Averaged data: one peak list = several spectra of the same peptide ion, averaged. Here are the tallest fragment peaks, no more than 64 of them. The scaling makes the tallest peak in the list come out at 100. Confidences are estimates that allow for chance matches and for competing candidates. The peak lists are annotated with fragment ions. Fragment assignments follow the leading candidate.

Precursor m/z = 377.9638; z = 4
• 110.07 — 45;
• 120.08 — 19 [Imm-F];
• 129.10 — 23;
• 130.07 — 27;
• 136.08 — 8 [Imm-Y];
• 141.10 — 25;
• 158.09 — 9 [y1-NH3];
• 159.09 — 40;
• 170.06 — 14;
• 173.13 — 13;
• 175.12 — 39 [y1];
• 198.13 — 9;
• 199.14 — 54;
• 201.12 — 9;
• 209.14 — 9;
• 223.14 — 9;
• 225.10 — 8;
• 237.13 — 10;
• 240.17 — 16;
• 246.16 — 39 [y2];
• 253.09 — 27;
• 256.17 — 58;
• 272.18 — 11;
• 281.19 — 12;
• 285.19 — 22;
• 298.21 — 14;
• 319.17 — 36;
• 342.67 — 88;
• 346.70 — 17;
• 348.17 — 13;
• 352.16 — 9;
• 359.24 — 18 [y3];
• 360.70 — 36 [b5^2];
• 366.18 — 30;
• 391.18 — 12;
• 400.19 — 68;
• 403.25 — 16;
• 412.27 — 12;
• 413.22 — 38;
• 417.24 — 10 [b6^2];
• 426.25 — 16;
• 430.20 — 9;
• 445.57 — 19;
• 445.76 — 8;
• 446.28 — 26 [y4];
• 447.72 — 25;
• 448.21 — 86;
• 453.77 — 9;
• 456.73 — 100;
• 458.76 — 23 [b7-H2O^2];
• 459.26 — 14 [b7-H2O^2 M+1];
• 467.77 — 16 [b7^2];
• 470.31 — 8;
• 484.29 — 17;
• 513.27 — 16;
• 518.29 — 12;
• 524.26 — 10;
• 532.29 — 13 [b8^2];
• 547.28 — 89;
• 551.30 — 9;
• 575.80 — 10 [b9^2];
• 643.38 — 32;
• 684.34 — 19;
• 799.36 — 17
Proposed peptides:
1. RRYPFLTESLAR (prob. 0.99)
Modified residues: none; Molecular formula: C68H109N21O18; Theoretical neutral mass: 1507.8259 Da; Intensity explained: 18%; Organism: Escherichia coli; Order not shown by the fragments: R1-F5

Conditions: Taxonomy: Escherichia coli. Precursor fragmentation: HCD.